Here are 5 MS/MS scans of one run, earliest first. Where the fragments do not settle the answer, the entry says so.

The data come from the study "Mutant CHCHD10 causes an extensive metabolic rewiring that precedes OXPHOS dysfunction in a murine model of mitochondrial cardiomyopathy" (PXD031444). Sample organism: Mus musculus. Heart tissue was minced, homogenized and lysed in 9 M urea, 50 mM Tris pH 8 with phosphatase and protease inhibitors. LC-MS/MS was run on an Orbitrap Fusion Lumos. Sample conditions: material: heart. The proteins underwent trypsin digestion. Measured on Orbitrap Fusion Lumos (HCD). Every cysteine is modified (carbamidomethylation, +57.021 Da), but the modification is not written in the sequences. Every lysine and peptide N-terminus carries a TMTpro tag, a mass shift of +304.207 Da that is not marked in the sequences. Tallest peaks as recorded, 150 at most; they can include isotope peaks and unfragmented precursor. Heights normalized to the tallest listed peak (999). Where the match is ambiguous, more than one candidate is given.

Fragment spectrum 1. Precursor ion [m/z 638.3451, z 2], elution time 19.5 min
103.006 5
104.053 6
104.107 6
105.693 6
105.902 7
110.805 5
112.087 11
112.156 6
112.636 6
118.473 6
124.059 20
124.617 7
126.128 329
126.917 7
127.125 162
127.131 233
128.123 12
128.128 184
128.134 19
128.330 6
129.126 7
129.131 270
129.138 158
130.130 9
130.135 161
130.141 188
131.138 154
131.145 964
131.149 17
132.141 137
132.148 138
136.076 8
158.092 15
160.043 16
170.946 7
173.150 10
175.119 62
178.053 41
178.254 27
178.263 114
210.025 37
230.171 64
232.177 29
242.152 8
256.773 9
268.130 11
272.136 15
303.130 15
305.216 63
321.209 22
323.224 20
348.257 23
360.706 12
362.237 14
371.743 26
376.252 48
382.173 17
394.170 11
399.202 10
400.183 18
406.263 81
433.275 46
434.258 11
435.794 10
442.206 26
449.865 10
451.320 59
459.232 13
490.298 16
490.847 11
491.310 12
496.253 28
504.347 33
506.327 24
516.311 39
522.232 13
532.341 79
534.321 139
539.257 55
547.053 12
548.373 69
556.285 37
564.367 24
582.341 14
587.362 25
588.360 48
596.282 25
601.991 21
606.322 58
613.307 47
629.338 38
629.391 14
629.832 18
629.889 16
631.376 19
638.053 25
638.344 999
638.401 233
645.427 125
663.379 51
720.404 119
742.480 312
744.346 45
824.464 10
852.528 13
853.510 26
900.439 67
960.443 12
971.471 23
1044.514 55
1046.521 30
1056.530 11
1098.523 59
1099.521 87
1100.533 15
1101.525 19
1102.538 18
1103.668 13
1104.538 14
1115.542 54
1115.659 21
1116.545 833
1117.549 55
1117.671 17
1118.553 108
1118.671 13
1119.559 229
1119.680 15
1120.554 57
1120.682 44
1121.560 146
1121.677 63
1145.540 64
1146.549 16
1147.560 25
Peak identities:
| m/z | ion |
|---|---|
| 175.12 | y1 |
| 459.23 | y4 |
| 556.29 | y5 |
| 613.31 | y6 |
| 744.35 | y7 |
| 900.44 | y9 |
| 376.25 | b1 |
| 433.28 | b2 |
| 532.34 | b3 |
| 663.38 | b4 |
| 720.40 | b5 |
| 158.09 | y1-NH3 |
| 272.14 | y2-NH3 |
| 442.21 | y4-NH3 |
| 539.26 | y5-NH3 |
| 596.28 | y6-NH3 |
| 348.26 | a1 |
| 504.35 | a3 |
| 629.34 | precursor-H2O^2 |
| 629.83 | precursor-NH3^2 |
| 638.34 | precursor^2 |
| 104.05 | Imm-M |
| 112.09 | Imm-R-NH3 |
| 305.22 | tag ion |
| 126.13 | reporter |
| 127.13 | reporter |
| 127.13 | reporter |
| 128.12 | reporter |
| 128.13 | reporter |
| 128.13 | reporter |
| 129.13 | reporter |
| 129.13 | reporter |
| 129.14 | reporter |
| 130.13 | reporter |
| 130.14 | reporter |
| 130.14 | reporter |
| 131.14 | reporter |
| 131.15 | reporter |
| 131.15 | reporter |
| 132.14 | reporter |
| 132.15 | reporter |
First choice: AGVMGPP(ox)GNR (30%)

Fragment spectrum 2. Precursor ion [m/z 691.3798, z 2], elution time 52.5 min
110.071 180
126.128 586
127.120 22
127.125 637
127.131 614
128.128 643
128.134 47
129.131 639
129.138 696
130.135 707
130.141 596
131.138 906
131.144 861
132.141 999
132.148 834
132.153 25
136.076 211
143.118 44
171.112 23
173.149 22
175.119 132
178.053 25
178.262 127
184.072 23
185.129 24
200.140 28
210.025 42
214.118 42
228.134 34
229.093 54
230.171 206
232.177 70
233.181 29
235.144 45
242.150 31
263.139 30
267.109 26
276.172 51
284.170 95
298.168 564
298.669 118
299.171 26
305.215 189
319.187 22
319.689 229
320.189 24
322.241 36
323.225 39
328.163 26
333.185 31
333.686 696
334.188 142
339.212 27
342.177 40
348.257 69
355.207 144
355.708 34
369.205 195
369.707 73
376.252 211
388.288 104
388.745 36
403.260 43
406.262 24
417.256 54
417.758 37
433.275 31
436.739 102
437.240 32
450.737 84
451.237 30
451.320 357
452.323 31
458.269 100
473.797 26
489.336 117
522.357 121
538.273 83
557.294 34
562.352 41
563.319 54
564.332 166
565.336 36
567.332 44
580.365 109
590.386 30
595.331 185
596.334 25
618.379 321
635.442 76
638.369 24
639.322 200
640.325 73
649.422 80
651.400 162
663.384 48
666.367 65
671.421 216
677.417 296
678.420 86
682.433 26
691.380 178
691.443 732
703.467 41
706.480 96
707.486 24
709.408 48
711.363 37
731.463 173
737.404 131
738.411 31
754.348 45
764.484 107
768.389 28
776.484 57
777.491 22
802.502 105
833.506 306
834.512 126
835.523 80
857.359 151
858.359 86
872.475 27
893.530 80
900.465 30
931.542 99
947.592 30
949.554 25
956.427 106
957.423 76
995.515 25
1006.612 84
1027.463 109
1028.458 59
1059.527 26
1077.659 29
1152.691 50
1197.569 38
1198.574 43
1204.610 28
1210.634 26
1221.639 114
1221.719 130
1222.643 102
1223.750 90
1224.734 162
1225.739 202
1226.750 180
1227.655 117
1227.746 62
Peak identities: none made
First choice: not identified

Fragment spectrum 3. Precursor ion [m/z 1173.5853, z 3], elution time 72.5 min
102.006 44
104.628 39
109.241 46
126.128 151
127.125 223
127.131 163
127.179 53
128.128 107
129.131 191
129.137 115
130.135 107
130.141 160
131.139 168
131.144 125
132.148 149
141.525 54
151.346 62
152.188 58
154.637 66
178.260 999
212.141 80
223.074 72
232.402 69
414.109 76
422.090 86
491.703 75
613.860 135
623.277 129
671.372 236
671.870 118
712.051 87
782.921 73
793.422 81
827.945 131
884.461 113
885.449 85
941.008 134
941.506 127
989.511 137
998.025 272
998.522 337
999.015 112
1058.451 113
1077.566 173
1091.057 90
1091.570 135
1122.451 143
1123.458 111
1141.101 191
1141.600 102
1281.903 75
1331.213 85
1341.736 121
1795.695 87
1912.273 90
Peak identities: none made
First choice: unassigned

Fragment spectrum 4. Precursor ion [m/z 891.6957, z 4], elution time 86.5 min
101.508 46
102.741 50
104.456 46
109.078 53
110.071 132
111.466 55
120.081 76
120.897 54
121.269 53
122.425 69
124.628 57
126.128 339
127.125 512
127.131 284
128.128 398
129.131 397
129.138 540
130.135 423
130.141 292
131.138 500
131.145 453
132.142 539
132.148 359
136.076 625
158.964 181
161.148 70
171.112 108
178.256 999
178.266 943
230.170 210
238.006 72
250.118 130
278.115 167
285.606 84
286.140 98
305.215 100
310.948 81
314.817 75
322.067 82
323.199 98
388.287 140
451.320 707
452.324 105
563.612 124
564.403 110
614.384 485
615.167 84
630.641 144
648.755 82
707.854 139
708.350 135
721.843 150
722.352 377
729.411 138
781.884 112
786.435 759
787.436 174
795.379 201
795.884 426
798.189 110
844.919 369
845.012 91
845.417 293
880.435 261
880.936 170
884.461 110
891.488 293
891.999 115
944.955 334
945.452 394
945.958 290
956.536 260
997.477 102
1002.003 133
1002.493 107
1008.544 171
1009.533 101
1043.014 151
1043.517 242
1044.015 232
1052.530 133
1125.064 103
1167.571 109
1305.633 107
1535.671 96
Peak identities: none made
First choice: none found

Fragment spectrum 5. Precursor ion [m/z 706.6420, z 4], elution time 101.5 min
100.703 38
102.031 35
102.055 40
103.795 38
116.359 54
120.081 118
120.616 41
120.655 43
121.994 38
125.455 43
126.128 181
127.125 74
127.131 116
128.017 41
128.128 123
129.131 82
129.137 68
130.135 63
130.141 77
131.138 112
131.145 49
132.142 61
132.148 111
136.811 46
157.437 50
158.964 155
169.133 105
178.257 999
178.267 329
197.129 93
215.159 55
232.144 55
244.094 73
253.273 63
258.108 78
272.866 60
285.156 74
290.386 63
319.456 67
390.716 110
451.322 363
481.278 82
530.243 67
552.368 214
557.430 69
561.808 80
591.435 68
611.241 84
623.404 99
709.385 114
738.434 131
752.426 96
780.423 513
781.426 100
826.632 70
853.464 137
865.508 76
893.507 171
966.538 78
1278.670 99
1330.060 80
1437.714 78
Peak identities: none made
First choice: unknown